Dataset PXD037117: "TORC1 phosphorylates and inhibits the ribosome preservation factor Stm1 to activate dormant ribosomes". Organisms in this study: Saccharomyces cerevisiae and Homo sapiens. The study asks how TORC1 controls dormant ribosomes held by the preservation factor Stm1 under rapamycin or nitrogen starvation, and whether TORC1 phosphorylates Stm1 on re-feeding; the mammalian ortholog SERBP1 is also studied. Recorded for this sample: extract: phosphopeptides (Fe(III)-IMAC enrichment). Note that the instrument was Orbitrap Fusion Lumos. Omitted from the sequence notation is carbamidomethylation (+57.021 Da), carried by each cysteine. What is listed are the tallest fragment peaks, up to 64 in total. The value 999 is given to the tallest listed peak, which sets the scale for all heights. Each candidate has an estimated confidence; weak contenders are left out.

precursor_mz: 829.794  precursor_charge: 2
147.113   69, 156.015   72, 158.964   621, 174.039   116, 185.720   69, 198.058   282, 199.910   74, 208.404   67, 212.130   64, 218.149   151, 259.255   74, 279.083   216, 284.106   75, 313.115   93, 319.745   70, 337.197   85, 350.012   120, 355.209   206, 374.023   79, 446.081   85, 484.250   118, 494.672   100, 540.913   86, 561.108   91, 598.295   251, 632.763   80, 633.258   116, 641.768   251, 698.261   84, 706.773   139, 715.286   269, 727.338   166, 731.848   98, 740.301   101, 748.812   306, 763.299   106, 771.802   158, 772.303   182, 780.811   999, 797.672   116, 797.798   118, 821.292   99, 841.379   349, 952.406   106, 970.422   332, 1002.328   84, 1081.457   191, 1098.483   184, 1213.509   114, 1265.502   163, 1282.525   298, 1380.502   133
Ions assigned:
* 147.113 = y1
* 218.149 = y2
* 279.083 = b2
* 337.197 = y3-18
* 355.209 = y3
* 446.081 = b3
* 484.250 = y4
* 561.108 = b4
* 598.295 = y5
* 641.768 = y11-98^2+
* 715.286 = y12-98^2+
* 727.338 = y6
* 780.811 = p-98^2+
* 797.798 = p-64^2+
* 841.379 = y7
* 952.406 = y8-18
* 970.422 = y8
* 1081.457 = y9-17
* 1098.483 = y9
* 1213.509 = y10
* 1282.525 = y11-98
* 1380.502 = y11
Peptide candidates:
#1 MM[Oxidation]S[Phospho]DQENENEHAK (confidence 85%)
#2 M[Oxidation]MS[Phospho]DQENENEHAK (confidence 15%)
Cleavages seen: 11 of 12
Observed mass: 1657.573 Da
Order not fixed by the main ion series: M1-M2